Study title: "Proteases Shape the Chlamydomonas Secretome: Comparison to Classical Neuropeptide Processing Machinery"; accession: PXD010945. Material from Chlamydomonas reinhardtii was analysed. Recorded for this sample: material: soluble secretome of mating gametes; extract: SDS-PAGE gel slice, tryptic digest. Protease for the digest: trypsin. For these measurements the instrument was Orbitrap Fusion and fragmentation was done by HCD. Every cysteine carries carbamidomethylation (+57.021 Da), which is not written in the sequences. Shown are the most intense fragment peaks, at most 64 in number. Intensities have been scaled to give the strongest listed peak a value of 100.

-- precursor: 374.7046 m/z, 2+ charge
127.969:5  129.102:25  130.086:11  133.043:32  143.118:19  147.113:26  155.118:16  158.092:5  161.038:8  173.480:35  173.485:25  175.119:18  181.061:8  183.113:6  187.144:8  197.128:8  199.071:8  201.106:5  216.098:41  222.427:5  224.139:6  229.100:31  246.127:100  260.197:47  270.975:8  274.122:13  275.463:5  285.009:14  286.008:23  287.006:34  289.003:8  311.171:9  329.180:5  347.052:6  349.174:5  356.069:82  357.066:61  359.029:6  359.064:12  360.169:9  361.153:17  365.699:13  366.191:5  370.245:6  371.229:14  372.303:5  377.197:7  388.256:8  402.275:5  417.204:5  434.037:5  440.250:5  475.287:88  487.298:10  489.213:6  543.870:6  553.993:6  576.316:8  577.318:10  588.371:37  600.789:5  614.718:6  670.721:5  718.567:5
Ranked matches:
1. CLGTGIK (confidence 0.80)
2. something else (confidence 0.20)
Marked peaks:
ion	m/z
y1	147.113
y2	260.197
y5	475.287
y6	588.371
b2	274.122
b5	489.213
y1-H2O	129.102
y1-NH3	130.086
a1	133.043
a2	246.127
precursor-H2O²⁺	365.699
precursor-NH3²⁺	366.191
internal-GTG	216.098
internal-LGTG	329.180